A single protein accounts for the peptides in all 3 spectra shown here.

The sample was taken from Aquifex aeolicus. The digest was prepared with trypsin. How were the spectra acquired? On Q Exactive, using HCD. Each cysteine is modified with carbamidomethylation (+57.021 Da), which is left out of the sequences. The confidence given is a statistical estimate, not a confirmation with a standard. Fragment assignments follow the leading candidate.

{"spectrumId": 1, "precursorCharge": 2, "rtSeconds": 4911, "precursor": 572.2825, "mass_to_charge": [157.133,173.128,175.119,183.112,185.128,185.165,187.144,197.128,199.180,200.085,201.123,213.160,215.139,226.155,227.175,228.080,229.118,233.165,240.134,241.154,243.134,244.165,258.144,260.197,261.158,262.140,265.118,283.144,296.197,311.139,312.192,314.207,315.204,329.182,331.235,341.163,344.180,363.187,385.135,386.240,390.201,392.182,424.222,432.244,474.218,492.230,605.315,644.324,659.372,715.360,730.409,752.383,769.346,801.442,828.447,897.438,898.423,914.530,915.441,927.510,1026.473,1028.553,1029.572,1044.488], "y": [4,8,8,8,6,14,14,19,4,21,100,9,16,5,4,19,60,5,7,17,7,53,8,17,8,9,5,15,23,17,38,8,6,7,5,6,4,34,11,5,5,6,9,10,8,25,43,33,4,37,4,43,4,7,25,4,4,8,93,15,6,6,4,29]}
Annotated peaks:
262.140  y2 +DK
363.187  y3 +T
492.230  y4 +E
605.315  y5 +L
752.383  y6 +F
915.441  y7 +Y
1044.488  y8 +E
229.118  b2 +VE
392.182  b3 +Y
474.218  y4-H2O
897.438  y7-H2O
898.423  y7-NH3
1026.473  y8-H2O
201.123  a2
233.165  int(FL-CO)
243.134  int(LE)
261.158  int(FL)
283.144  int(YF-CO)
311.139  int(YF)
344.180  int(LET)
390.201  int(FLE)
424.222  int(YFL)
Top hit: VEYFLETDK
Conf.: near certain
Apparently also in the isolation window: ITVIAPDGDLK/2 at m/z 571.33, with b2 215.139, y2 260.197, b3 314.207, y4 432.244, y6 644.324, y7 715.360, y8 828.447, y9 927.510

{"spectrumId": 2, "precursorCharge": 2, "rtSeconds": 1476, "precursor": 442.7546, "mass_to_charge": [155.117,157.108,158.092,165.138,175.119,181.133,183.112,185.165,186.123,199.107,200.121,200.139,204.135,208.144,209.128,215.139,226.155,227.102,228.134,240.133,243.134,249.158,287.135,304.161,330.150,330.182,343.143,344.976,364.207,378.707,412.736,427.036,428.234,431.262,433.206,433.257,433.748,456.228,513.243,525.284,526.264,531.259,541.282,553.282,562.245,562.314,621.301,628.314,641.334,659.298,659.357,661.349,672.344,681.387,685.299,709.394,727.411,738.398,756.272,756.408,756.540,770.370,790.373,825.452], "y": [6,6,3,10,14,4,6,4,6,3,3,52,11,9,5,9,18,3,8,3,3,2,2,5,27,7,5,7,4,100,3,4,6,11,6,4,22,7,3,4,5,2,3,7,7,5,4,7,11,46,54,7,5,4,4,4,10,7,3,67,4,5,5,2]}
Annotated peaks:
204.135  y2 +GK
431.262  y5 +GGI
659.357  y7 +PM
330.182  y7(2+)
756.408  y8 +P
378.707  y8(2+)
226.155  b2 +KP
738.398  b8
186.123  y2-H2O
208.144  b2-H2O
209.128  b2-NH3
433.748  precursor-H2O(2+)
228.134  int(GGI)
343.143  int(PMGG)
456.228  int(PMGGI)
553.282  int(PPMGGI)
Top hit: KPPMGGIGK
Conf.: near certain

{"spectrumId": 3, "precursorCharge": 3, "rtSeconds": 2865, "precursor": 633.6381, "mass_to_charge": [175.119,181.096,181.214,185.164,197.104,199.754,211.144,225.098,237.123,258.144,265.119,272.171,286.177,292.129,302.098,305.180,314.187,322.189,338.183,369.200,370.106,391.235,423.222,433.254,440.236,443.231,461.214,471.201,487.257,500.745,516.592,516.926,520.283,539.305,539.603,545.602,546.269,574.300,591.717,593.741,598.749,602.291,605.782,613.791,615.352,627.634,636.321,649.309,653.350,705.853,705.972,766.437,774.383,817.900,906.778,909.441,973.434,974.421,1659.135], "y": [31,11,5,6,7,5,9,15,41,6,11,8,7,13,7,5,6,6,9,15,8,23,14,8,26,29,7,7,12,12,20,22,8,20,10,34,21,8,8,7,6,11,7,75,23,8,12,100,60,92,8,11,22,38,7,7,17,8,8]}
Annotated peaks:
175.119  y1 +R
272.171  y2 +P
314.187  y5(2+) +QAR
443.231  y7(2+) +EE
500.745  y8(2+) +D
613.791  y10(2+) +PE
649.309  y11(2+) +A
705.853  y12(2+) +L
774.383  y13(2+) +H
516.592  y13(3+)
817.900  y14(2+) +S
545.602  y14(3+)
265.119  b2 +TY
602.291  b5 +SHL
471.201  b4-H2O
237.123  a2
574.300  a5
627.634  precursor-H2O(3+)
197.104  int(SH-CO)
225.098  int(SH)
322.189  int(HLA)
338.183  int(SHL)
516.926  y13(3+) M+1
Top hit: TYSHLAPEDEEQARPR
Conf.: near certain

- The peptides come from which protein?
  Heterodisulfide reductase subunit B (hdrB, O66718).

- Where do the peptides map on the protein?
  KPPMGGIGK (9-17), VEYFLETDK (104-112), TYSHLAPEDEEQARPR (182-197).

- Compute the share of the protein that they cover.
  Sequence coverage: 34/331 residues, 10%.